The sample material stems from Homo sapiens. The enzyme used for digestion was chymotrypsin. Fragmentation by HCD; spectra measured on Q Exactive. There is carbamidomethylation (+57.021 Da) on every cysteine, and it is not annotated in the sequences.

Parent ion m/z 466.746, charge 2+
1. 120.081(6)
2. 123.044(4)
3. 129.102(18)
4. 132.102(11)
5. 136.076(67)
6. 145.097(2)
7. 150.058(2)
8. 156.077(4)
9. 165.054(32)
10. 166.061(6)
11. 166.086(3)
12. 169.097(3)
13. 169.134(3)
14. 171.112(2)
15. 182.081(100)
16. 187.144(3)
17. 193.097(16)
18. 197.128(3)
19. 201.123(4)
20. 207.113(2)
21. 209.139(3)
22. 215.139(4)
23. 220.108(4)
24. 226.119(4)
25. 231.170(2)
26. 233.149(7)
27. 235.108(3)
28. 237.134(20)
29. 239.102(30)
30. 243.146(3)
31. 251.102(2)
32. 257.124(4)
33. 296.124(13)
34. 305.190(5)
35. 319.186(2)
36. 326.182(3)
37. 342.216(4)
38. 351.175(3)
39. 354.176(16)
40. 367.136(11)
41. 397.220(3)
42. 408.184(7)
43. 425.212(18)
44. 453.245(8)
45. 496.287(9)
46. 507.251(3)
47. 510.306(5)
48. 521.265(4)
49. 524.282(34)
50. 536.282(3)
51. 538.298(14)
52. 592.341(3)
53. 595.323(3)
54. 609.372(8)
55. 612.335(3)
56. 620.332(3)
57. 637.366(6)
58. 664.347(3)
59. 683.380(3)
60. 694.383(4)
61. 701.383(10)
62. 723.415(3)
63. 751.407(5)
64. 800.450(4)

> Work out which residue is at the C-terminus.
Tyrosine, written Y.

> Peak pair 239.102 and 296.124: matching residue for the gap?
The gap amounts to 57.022; the matching residue is glycine (G) at residue mass 57.021.

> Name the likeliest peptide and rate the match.
  VPAGQAIGGY [confident]

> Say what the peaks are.
immonium Y (136.076), int PA (169.097), a2 (169.134), int IG (171.112), y1 (182.081), b2 (197.128), int PAG (226.119), y2 (239.102), int AGQ (257.124), y3 (296.124), int PAGQ (354.176), int PAGQA (425.212), b5 (453.245), a6 (496.287), b6-NH3 (507.251), b6 (524.282), int PAGQAI (538.298), a7 (609.372), b7 (637.366), b8 (694.383), a9 (723.415), b9 (751.407)